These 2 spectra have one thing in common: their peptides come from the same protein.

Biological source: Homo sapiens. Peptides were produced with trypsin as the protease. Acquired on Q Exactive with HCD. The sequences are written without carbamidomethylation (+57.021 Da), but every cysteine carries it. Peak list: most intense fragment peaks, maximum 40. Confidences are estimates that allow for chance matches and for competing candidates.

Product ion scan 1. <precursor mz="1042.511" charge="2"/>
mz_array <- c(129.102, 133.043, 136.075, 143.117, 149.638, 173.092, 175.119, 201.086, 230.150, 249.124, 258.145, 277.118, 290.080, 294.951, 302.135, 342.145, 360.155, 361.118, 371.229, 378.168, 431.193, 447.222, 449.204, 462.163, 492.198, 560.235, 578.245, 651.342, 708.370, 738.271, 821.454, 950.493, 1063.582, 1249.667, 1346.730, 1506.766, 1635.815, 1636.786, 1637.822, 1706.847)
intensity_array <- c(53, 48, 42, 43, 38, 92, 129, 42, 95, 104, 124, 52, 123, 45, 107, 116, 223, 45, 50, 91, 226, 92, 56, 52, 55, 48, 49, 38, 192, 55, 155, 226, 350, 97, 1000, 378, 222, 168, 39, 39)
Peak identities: 133.043 -> imm. C(cam) | 173.092 -> internal TA | 175.119 -> y1 | 201.086 -> internal AE | 249.124 -> a2 | 277.118 -> b2 | 290.080 -> internal EC | 302.135 -> internal TAE | 360.155 -> b3-H2O | 361.118 -> internal AEC | 378.168 -> b3 | 431.193 -> b4-H2O | 447.222 -> internal ELGF | 449.204 -> b4 | 462.163 -> internal TAEC | 560.235 -> b5-H2O | 578.245 -> b5 | 651.342 -> y5 | 708.370 -> y6 | 738.271 -> b6 | 821.454 -> y7 | 950.493 -> y8 | 1063.582 -> y9 | 1249.667 -> y11 | 1346.730 -> y12 | 1506.766 -> y13 | 1635.815 -> y14 | 1706.847 -> y15
Putative IDs:
* EFTAECPSVLELGFETVR | confident, 99%

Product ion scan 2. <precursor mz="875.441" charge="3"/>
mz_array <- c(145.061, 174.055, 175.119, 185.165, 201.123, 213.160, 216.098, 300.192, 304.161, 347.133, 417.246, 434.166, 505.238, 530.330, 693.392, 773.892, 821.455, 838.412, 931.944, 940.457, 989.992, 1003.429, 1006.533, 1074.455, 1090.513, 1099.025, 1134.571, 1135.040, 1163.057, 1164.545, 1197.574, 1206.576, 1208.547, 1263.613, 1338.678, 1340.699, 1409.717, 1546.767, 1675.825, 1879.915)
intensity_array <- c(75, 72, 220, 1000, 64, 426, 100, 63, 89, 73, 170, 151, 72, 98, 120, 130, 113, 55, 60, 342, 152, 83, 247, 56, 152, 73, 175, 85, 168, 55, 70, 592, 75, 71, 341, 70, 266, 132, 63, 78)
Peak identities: 145.061 -> internal SG | 175.119 -> y1 | 185.165 -> a2 | 201.123 -> internal LS | 213.160 -> b2 | 216.098 -> internal SGA | 300.192 -> b3 | 304.161 -> y2 | 347.133 -> internal GAW(diox) | 417.246 -> y3 | 434.166 -> internal SGAW(diox) | 530.330 -> y4 | 693.392 -> y5 | 773.892 -> y13++ | 821.455 -> y6 | 931.944 -> y16-NH3++ | 940.457 -> y16++ | 989.992 -> y17++ | 1006.533 -> y8 | 1090.513 -> y18-NH3++ | 1099.025 -> y18++ | 1163.057 -> y20++ | 1197.574 -> b11-H2O | 1206.576 -> y21++ | 1338.678 -> y11 | 1409.717 -> y12 | 1546.767 -> y13 | 1675.825 -> y14 | 1879.915 -> y16
Putative IDs:
* VLSGAW(diox)VGFEHAGFQGQQYILER | probable, 90%

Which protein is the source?
Beta-crystallin A4 (CRYBA4, P53673).

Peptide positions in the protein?
EFTAECPSVLELGFETVR (28-45), VLSGAWVGFEHAGFQGQQYILER (49-71).

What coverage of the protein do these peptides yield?
41 of 196 residues (21%).